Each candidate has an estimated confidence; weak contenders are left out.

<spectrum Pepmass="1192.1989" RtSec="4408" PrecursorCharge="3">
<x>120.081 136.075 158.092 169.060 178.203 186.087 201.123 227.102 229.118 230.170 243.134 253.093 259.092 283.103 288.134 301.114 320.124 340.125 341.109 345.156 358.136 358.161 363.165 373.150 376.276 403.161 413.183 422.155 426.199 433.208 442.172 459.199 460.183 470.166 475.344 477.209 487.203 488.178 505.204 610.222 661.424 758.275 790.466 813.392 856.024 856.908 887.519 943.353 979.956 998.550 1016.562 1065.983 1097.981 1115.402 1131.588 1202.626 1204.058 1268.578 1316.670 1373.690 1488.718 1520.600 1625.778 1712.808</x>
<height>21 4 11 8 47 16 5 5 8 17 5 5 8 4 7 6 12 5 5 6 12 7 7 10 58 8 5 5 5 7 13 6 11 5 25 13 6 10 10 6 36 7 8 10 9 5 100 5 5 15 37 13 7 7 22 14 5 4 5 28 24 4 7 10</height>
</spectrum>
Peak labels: 376.276 is y1, 475.344 is y2, 661.424 is y3, 790.466 is y4, 887.519 is y5, 1016.562 is y6, 1131.588 is y7, 1202.626 is y8, 1316.670 is y9, 1373.690 is y10, 1488.718 is y11, 1625.778 is y12, 813.392 is y12++, 1712.808 is y13, 856.908 is y13++, 1097.981 is y17++, 186.087 is b2, 301.114 is b3, 358.136 is b4, 505.204 is b5, 998.550 is y6-H2O, 1065.983 is y17-CH4SO++, 169.060 is b2-NH3, 283.103 is b3-H2O, 340.125 is b4-H2O, 341.109 is b4-NH3, 488.178 is b5-NH3, 158.092 is a2, 477.209 is a5, 201.123 is internal ID-CO, 227.102 is internal EP, 229.118 is internal ID, 243.134 is internal LE, 253.093 is internal HD, 259.092 is internal EE, 320.124 is internal DGF, 358.161 is internal DLE, 413.183 is internal PEW, 422.155 is internal EEY, 433.208 is internal DGFI, 487.203 is internal DLEE, 120.081 is immonium F, 136.075 is immonium Y, 230.170 is cleaved tag
Candidate peptides:
1. NADGFIDLEEYIGDM[+15.9949]YSHDGNADEPEWVK[+229.1629] 99%
Modifications: oxidation on M15 and a TMT 6/10/11-plex tag on K29 | Monoisotopic mass: 3573.5721 Da | Explained intensity: 78% | Precursor neutral mass: 3573.575 Da

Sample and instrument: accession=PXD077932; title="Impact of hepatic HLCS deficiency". The specimen is from Mus musculus. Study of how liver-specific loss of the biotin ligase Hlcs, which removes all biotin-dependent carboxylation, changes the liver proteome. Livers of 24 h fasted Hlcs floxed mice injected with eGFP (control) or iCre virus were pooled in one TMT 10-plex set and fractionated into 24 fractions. Sample conditions: run type: fraction series; material: liver; genotype: Hlcs floxed; time: 24 h fasted; tmt mix: eGFP-injected control and iCre-injected Hlcs liver knockout; fraction: 23. The peptides result from digestion with trypsin. These are HCD spectra acquired on Orbitrap Fusion Lumos.